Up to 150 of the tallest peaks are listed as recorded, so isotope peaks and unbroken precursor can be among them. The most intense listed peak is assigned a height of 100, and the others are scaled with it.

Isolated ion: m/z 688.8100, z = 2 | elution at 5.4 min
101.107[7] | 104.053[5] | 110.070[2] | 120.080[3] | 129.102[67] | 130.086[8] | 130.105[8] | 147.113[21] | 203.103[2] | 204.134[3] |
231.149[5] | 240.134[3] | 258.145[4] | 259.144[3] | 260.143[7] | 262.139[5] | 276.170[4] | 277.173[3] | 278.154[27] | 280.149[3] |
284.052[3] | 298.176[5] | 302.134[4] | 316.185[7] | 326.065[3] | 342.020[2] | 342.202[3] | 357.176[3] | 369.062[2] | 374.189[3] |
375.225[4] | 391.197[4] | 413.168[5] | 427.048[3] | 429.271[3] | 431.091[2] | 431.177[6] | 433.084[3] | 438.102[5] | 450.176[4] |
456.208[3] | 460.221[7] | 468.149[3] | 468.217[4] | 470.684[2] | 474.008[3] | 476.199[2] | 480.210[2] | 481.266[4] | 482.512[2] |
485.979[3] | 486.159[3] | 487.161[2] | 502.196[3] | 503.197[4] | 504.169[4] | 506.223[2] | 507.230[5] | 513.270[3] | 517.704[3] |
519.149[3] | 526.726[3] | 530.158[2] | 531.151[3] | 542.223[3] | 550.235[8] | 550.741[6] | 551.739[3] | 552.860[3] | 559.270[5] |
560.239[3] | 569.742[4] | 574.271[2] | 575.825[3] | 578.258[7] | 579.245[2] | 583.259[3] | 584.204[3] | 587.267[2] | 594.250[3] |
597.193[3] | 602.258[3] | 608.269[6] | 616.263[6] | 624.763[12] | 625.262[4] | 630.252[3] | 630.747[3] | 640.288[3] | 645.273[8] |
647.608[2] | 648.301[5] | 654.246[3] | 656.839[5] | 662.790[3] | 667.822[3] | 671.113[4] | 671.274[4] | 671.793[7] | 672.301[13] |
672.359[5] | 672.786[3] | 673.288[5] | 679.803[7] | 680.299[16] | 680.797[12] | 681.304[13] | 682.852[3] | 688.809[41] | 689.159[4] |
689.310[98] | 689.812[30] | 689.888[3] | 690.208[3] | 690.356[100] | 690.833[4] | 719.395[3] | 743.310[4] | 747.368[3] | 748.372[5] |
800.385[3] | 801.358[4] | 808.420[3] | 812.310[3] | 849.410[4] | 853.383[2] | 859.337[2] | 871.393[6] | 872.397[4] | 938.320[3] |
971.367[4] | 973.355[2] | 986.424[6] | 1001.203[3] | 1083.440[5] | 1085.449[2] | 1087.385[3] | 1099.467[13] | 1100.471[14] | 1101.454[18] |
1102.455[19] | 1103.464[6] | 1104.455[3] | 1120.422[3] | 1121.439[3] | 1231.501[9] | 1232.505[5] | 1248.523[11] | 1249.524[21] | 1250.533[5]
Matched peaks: 101.11: a1, 104.05: immonium M, 120.08: immonium F, 129.10: y1-H2O, 130.09: y1-NH3, 130.11: y1-H2O M+1, 147.11: y1, 259.14: b2-NH3, 260.14: y2-H2O, 276.17: b2, 278.15: y2, 357.18: internal DAAV, 374.19: b7^2+, 391.20: b3, 502.20: y4, 506.22: b4, 542.22: y10-H2O^2+, 550.24: b10^2+, 550.74: b10^2+ M+1, 560.24: b5-NH3, 624.76: y11^2+, 625.26: y11^2+ M+1, 630.25: y5, 648.30: b6, 679.80: precursor-H2O^2+, 680.30: precursor-NH3^2+, 680.80: precursor-NH3^2+ M+1, 681.30: precursor-NH3^2+ M+2, 688.81: precursor^2+, 747.37: b7, 853.38: y8-H2O, 871.39: y8, 872.40: y8 M+1, 986.42: y9, 1083.44: y10-H2O, 1099.47: b10, 1100.47: b10 M+1, 1101.45: y10, 1102.46: y10 M+1, 1103.46: y10 M+2, 1231.50: y11-NH3, 1232.51: y11-NH3 M+1, 1248.52: y11
Candidate peptides:
1. KFDDAAVQSDMK and a sodium ion in place of a proton (+21.982 Da), position not fixed by the fragments [good]
Species: Drosophila melanogaster; Neutral mass: 1375.605 Da

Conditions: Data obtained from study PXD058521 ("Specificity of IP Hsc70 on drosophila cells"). Taxon: Drosophila melanogaster. The study checks the specificity of a polyclonal anti-Hsc70-4 antibody in Drosophila S2 cells. Proteins were immunoprecipitated with anti-Hsc70-4 or a control IgG from S2naive cells, which do not take up dsRNA, and from S2Xpress cells, which were adapted to protein-free medium and do take it up. Co-precipitated proteins were identified by LC-MS/MS. Protein cleavage by trypsin. Spectra from Q Exactive HF, fragmentation method HCD.